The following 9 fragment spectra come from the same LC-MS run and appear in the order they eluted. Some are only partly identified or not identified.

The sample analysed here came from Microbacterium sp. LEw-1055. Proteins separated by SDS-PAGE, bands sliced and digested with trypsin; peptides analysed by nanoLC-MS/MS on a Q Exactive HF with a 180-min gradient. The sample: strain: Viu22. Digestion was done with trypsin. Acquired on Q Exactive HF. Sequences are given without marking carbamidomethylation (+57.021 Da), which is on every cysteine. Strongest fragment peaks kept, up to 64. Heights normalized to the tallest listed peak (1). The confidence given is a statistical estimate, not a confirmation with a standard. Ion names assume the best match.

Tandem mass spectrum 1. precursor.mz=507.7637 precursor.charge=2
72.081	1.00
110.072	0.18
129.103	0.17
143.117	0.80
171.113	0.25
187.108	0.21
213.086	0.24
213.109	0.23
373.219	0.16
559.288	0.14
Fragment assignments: 373.219 y3 +TPR, 559.288 y5 +AD, 171.113 b2 +AV, 143.117 a2, 72.081 immonium V
Top hit: AVADVADTPR, 90%
Modifications: none | Formula: C42H71N13O16 | Theoretical neutral mass: 1013.5142 Da | Observed mass: 1013.513 Da | Residues the ladder does not order: A1-V2, A3-V5, A6-D7, T8-R10

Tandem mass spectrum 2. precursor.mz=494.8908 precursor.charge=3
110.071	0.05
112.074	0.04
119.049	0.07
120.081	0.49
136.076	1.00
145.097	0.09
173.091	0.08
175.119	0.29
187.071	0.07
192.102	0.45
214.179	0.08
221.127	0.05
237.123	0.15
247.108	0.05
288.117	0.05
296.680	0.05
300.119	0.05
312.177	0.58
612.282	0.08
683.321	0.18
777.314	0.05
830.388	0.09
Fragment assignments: 175.119 y1 +R, 312.177 y2 +H, 612.282 y5 +AND, 683.321 y6 +A, 830.388 y7 +F, 247.108 b2-H2O, 237.123 a2, 145.097 internal-TA-CO, 173.091 internal-TA, 187.071 internal-AD, 288.117 internal-TAD, 110.071 immonium H, 120.081 immonium F, 136.076 immonium Y
Top hit: YTADTTFAANDHR, 90%
Modifications: none | Formula: C63H91N19O23 | Theoretical neutral mass: 1481.6535 Da | Observed mass: 1481.651 Da | Residues the ladder does not order: Y1-T6, A9-D11

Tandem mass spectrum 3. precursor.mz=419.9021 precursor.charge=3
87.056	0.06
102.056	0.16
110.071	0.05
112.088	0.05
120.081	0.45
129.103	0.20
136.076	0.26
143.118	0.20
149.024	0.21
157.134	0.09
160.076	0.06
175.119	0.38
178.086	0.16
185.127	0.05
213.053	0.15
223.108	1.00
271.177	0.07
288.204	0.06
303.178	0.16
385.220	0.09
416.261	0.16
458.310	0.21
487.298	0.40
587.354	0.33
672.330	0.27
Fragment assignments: 175.119 y1 +R, 303.178 y2 +Q, 416.261 y3 +L, 487.298 y4 +A, 385.220 b3 +RID, 672.330 b6 +TEG, 102.056 immonium E, 112.088 immonium R-NH3
Top hit: RIDTEGVALQR, 99%
Modifications: none | Formula: C52H92N18O18 | Theoretical neutral mass: 1256.6837 Da | Observed mass: 1256.684 Da | Residues the ladder does not order: R1-D3, T4-G6

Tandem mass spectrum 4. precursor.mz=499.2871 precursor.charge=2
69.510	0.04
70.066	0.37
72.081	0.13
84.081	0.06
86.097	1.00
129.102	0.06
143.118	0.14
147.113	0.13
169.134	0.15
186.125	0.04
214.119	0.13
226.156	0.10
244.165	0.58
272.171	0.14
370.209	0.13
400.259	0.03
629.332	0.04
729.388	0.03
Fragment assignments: 147.113 y1 +K, 244.165 y2 +P, 400.259 y4 +GV, 129.102 y1-H2O, 226.156 y2-H2O, 186.125 internal-NV-CO, 214.119 internal-NV, 370.209 internal-NVVG, 70.066 immonium P, 72.081 immonium V, 84.081 immonium K-NH3, 86.097 immonium L/I
Top hit: DGINVVGVPK, 90%
Modifications: none | Formula: C44H76N12O14 | Theoretical neutral mass: 996.5604 Da | Observed mass: 996.560 Da | Residues the ladder does not order: D1-V6, G7-V8

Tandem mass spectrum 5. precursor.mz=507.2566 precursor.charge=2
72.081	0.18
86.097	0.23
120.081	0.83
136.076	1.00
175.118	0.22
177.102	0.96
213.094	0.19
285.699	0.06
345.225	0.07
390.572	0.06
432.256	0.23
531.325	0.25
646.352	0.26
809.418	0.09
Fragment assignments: 175.118 y1 +R, 345.225 y3 +GL, 432.256 y4 +S, 531.325 y5 +V, 646.352 y6 +D, 809.418 y7 +Y, 177.102 a2, 72.081 immonium V, 86.097 immonium L/I, 120.081 immonium F, 136.076 immonium Y
Top hit: GFYDVSGLR, 99%
Modifications: none | Formula: C46H68N12O14 | Theoretical neutral mass: 1012.4978 Da | Observed mass: 1012.499 Da | Residues the ladder does not order: G1-F2, G7-L8

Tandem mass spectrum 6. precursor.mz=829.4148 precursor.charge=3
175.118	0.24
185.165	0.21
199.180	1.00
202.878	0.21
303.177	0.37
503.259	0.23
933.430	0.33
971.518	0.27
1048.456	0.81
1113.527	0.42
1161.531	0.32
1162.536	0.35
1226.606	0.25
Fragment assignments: 175.118 y1 +R, 303.177 y3 +GA, 503.259 y5 +AE, 933.430 y9, 1048.456 y10 +D, 1161.531 y11 +L, 1113.527 b12, 1226.606 b13 +L, 1162.536 y11 M+1
Top hit: YLGGHSDVVGGALVLDDDTVAEGAR, 90%
Modifications: none | Formula: C106H168N30O39 | Theoretical neutral mass: 2485.2085 Da | Observed mass: 2485.223 Da | Residues the ladder does not order: Y1-A12, D17-V20, A21-E22, G23-A24

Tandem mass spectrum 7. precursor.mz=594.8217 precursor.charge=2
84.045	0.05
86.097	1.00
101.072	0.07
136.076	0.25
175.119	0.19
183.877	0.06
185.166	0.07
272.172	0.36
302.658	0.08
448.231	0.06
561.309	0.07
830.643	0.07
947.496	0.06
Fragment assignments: 175.119 y1 +R, 448.231 y3 +WS, 561.309 y4 +L, 947.496 y8, 101.072 a2, 86.097 immonium L/I
Top hit: GALSDAILWSR, 90%
Modifications: none | Formula: C53H85N15O16 | Theoretical neutral mass: 1187.6299 Da | Observed mass: 1187.629 Da | Residues the ladder does not order: G1-L3, S4-I7, W9-S10

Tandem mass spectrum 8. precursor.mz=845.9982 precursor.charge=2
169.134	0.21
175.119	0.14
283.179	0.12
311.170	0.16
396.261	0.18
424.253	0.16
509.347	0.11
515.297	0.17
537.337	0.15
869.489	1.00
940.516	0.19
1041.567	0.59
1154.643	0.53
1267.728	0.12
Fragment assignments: 175.119 y1 +R, 515.297 y5, 869.489 y9, 940.516 y10 +A, 1041.567 y11 +T, 1154.643 y12 +L, 1267.728 y13 +L, 424.253 b5, 537.337 b6 +L, 396.261 a5, 311.170 internal-GGPV
Top hit: LGGPVLLTAPGSLPGSVR, 90%
Modifications: none | Formula: C76H131N21O22 | Theoretical neutral mass: 1689.9778 Da | Observed mass: 1689.982 Da | Residues the ladder does not order: L1-V5, P10-L13, P14-V17

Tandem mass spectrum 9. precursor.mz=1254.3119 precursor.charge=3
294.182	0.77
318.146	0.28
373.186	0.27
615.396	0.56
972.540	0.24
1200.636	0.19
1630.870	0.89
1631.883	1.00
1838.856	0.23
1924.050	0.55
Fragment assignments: 615.396 y5, 972.540 y8 +ELD, 1200.636 y10 +EV, 1630.870 y14, 1924.050 y17 +PPV, 318.146 internal-PGY, 373.186 internal-PFQ, 1631.883 y14 M+1
Top hit: SEGTEPFQVAAAGGHADVLPPVPGYIEVELDKLQAR, 60%
Observed mass: 3759.914 Da